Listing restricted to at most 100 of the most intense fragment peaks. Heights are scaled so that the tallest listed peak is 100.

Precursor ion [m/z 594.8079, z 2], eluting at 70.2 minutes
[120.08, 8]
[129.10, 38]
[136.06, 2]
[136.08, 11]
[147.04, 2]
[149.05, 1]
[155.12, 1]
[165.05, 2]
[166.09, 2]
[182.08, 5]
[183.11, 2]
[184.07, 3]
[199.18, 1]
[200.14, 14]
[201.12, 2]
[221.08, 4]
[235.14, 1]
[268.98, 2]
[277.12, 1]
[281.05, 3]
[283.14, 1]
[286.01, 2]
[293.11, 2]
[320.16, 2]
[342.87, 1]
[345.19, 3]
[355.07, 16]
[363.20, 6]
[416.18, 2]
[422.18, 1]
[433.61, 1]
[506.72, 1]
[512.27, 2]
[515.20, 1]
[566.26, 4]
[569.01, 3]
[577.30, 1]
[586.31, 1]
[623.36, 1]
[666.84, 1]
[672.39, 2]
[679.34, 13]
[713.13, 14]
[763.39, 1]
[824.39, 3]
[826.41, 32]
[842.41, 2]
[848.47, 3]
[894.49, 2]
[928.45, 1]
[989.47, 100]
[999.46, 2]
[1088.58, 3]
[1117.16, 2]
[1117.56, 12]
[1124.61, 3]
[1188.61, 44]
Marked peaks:
  120.08 imm(F)
  136.08 imm(Y)
  166.09 y1
  183.11 b2-NH3
  200.14 b2
  277.12 y2-H2O
  345.19 b3-H2O
  363.20 b3
  512.27 b8++
  566.26 y4
  623.36 b5
  679.34 y5
  826.41 y6
  894.49 b7
  989.47 y7
  1117.56 y8
  1188.61 precursor
Rank 1: AKYFIRDEF
ID confidence: very strong
Could also be: none found
Mods: none
Matched intensity: 65%
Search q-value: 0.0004
Protein match: Guanine nucleotide-binding protein G(s) subunit alpha isoforms short (GNAS, P63092)
Residues: 337-345

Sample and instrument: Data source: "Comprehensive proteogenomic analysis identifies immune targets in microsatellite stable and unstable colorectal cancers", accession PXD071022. The sample was prepared from Homo sapiens. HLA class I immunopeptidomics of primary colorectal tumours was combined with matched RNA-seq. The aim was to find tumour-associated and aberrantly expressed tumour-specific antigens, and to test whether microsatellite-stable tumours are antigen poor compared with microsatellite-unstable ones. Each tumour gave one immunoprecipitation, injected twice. The peptides were not produced by a protease digestion step. The mass spectrometer used for acquisition was Orbitrap Ascend.